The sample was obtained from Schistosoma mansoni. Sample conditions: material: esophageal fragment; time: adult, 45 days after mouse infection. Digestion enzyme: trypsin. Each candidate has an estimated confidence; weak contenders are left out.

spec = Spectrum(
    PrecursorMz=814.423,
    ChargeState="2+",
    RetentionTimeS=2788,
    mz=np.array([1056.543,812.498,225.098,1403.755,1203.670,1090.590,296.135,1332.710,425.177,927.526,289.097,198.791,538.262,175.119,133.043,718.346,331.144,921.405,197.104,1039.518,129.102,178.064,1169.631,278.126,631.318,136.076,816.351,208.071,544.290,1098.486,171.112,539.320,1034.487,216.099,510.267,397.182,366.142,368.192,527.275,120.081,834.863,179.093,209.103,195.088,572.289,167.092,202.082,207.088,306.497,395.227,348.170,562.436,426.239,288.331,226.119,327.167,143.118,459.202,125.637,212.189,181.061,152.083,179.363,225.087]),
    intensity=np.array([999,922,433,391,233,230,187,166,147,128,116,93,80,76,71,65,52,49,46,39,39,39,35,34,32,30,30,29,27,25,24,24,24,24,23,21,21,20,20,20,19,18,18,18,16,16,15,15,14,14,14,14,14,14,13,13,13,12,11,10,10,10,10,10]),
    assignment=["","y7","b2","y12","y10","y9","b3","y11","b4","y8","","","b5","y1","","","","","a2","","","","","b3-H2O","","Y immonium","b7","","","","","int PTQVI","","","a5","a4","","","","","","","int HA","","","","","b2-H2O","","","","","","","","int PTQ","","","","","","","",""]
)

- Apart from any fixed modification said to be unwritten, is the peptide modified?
  None to report.

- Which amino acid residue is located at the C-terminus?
  It is arginine (R).

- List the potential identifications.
  SHAELYDPTQVIVR (99%)

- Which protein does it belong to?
  Lysophospholipid acyltransferase 5 (A0A3Q0KSH3), residues 341 to 354 (other genes whose proteins hold it: 1).